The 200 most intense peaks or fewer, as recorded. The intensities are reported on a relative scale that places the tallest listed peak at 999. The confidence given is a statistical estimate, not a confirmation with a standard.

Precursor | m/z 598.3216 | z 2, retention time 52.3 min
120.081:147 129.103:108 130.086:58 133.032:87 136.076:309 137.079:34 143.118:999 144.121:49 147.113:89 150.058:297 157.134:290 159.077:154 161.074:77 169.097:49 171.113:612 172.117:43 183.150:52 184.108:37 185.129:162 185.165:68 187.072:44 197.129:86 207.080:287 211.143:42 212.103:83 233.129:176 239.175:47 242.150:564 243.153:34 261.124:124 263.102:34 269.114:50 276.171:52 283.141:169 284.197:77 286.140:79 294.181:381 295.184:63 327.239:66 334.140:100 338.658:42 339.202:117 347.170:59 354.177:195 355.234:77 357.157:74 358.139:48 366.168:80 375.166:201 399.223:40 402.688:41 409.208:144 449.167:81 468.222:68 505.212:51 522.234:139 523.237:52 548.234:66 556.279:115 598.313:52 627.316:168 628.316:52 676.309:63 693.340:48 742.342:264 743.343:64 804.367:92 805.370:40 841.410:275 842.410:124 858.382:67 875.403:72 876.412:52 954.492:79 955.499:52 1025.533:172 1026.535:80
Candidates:
* AVALVDAFDFK - 99%
PTMs: none; Molecular formula: C57H86N12O16; Theoretical neutral mass: 1194.6285 Da; Error: +0.1 ppm; Matched intensity: 61%; Backbone bonds with an ion: 9 of 10; Measured neutral mass: 1194.629 Da; Termini: one end was not made by the enzyme
Peak annotations: imm(F) 120.081, y(1)-H2O 129.103, y(1)-NH3 130.086, a(2) 143.118, a(2) iso1 144.121, y(1) 147.113, int(AL-CO) 157.134, int(DA-CO) 159.077, b(2) 171.113, b(2) iso1 172.117, int(AL) 185.129, int(DA) 187.072, b(3) 242.150, b(3) iso1 243.153, int(FD) 263.102, y(2)-H2O 276.171, int(VAL) 284.197, int(VDA) 286.140, y(2) 294.181, y(2) iso1 295.184, a(4) 327.239, int(DAF) 334.140, b(4) 355.234, int(ALVD) 399.223, y(3) 409.208, int(DAFD) 449.167, y(4) 556.279, y(5) 627.316, y(5) iso1 628.316, y(6) 742.342, y(6) iso1 743.343, y(7) 841.410, y(7) iso1 842.410, y(8) 954.492, y(8) iso1 955.499, y(9) 1025.533, y(9) iso1 1026.535

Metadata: Sample organism: Mus musculus. The sample: material: kidney mitochondrial membranes; genotype: wild type; health: healthy; time: age 4-5 weeks. The enzyme used for digestion was trypsin. Acquisition details: instrument Q Exactive HF, fragmentation HCD.